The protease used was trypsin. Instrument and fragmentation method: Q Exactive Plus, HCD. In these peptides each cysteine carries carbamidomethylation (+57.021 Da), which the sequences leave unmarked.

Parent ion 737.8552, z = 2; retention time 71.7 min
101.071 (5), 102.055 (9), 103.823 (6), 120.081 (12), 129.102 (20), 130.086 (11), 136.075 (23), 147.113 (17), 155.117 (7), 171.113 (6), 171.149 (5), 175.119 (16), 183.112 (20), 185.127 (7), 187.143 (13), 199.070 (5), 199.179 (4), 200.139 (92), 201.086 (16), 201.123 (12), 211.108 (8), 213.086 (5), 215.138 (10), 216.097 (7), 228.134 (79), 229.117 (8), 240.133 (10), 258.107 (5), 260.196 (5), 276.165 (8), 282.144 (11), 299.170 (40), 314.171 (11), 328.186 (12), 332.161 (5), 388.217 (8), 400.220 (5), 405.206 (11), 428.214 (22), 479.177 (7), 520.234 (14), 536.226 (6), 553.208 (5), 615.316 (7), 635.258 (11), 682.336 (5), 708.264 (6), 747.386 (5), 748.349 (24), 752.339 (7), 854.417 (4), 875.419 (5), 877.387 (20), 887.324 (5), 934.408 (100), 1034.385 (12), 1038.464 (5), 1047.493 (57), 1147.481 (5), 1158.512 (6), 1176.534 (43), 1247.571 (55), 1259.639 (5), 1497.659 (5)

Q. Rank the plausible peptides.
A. NLAELGEIDDETR
Match probability: 0.99

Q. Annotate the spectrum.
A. 102.055: imm E, 171.113: internal-LG, 175.119: y1, 185.127: internal-LA, 200.139: a2, 201.086: internal-AE, 201.123: internal-ID-CO, 211.108: b2-NH3, 228.134: b2, 229.117: internal-ID, 276.165: y2, 282.144: b3-NH3, 299.170: b3, 314.171: internal-LAE, 400.220: a4, 405.206: y3, 428.214: b4, 520.234: y4, 635.258: y5, 748.349: y6, 877.387: y7, 934.408: y8, 1047.493: y9, 1176.534: y10, 1247.571: y11

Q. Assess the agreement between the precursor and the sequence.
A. With a calculated m/z of 737.8546, the error comes to +0.8 ppm.

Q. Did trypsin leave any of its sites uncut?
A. It has none.

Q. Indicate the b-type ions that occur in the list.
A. b2, b3 and b4.